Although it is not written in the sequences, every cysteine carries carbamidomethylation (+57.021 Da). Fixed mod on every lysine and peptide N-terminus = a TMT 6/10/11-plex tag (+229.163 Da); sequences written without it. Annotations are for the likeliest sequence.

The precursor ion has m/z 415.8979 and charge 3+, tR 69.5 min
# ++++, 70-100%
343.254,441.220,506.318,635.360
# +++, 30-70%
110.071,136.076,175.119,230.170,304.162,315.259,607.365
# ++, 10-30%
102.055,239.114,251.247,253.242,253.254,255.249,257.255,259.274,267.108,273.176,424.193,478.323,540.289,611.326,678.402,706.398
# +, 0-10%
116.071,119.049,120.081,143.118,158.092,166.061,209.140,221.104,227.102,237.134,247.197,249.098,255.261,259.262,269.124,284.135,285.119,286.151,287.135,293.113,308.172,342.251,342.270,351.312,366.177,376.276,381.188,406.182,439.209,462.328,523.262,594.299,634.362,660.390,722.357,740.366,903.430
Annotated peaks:
175.119,y1 +R
304.162,y2 +E
441.220,y3 +H
540.289,y4 +V
611.326,y5 +A
740.366,y6 +E
903.430,y7 +Y
343.254,b1 +I
506.318,b2 +Y
635.360,b3 +E
706.398,b4 +A
158.092,y1-NH3
286.151,y2-H2O
287.135,y2-NH3
424.193,y3-NH3
523.262,y4-NH3
594.299,y5-NH3
722.357,y6-H2O
315.259,a1
478.323,a2
607.365,a3
678.402,a4
209.140,internal VH-CO
237.134,internal VH
239.114,internal HE-CO
249.098,internal HE-H2O
267.108,internal HE
293.113,internal YE
308.172,internal AVH
366.177,internal VHE
102.055,Imm-E
110.071,Imm-H
136.076,Imm-Y
230.170,tag ion
Top candidate: IYEAVHER
ID confidence: firm
Other possibilities: none found
Monoisotopic mass: 1244.6716 Da
Matched intensity: 84%
Bond coverage: 7 of 7
Stretches of unproven order: none

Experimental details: Sample: Mytilus galloprovincialis. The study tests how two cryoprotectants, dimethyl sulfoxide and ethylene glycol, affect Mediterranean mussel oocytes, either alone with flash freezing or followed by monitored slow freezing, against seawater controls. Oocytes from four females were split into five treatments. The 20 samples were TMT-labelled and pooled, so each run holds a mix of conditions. The sample: material: oocytes; multiplexed conditions: seawater control, DMSO 1.5 M, ethylene glycol 1.5 M, each cryoprotectant with flash freezing or monitored slow freezing; fraction: 2. Cleaved with trypsin. Instrument: LTQ Orbitrap Elite.